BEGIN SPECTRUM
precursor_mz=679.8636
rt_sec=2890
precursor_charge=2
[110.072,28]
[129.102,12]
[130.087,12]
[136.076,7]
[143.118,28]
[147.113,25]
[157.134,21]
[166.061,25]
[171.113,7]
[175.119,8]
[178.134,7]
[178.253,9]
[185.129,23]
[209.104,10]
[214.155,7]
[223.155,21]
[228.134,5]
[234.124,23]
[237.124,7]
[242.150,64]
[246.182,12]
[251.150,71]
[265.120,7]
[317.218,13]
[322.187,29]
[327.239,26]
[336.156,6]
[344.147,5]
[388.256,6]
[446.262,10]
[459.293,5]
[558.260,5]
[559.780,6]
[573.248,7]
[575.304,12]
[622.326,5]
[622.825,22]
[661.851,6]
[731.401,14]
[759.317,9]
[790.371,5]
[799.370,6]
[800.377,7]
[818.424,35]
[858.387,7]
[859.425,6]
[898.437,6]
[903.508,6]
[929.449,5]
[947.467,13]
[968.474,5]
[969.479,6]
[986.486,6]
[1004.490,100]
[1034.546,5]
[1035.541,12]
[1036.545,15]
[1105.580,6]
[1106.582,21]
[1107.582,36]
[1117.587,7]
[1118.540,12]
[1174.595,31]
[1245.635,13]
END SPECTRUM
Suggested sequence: IAGIGESGVEEAVK
ID confidence: 99%
Runners-up: none in contention
Formula: C58H99N15O22
Precursor error: +2.7 ppm
Precursor neutral mass: 1357.713 Da
Order not shown by the fragments: S7-V9
What each peak is: y1-H2O (129.10), y1-NH3 (130.09), internal GI-CO (143.12), y1 (147.11), a2 (157.13), internal GI (171.11), b2 (185.13), a3 (214.16), internal GIG (228.13), b3 (242.15), y2 (246.18), y3 (317.22), y4 (446.26), y5 (575.30), y8 (818.42), y9 (947.47), y10-H2O (986.49), y10 (1004.49), y12 (1174.60), y13 (1245.64)

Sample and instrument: Material from Moorella thermoacetica ATCC 39073 was analysed. Recorded for this sample: strain: ATCC 39073. Protease used: trypsin. Acquisition: HCD on Orbitrap Fusion Lumos.